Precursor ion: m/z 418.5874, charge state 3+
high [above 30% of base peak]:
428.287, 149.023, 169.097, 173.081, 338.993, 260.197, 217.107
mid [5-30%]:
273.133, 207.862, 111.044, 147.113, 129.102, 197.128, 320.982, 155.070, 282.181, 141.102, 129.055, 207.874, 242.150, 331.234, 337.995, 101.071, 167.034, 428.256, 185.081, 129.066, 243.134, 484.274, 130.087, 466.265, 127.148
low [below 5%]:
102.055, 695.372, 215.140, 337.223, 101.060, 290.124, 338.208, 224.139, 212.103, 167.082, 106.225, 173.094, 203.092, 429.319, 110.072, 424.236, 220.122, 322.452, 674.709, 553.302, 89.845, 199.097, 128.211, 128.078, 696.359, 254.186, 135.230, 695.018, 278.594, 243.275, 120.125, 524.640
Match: QLLEQTLPAIK
Certainty: 99%
Modified residues: none
Elemental formula: C57H100N14O17
Precursor mass error: +1.0 ppm
Intensity explained: 30%
Neutral mass: 1252.740 Da
Residues whose order the peaks leave open: Q1-L2, L3-E4, Q5-L7
Peak identities: 147.11: y1 | 260.20: y2 | 331.23: y3 | 428.29: y4 | 242.15: b2 | 484.27: b4 | 129.10: y1-H2O | 130.09: y1-NH3 | 224.14: b2-H2O | 337.22: b3-H2O | 338.21: b3-NH3 | 466.27: b4-H2O | 695.37: b6-H2O | 696.36: b6-NH3 | 101.07: a1 | 282.18: int. LPA | 102.06: E immonium

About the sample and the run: Digestion of the proteins employed trypsin. Instrument: Q Exactive HF; fragmentation: HCD.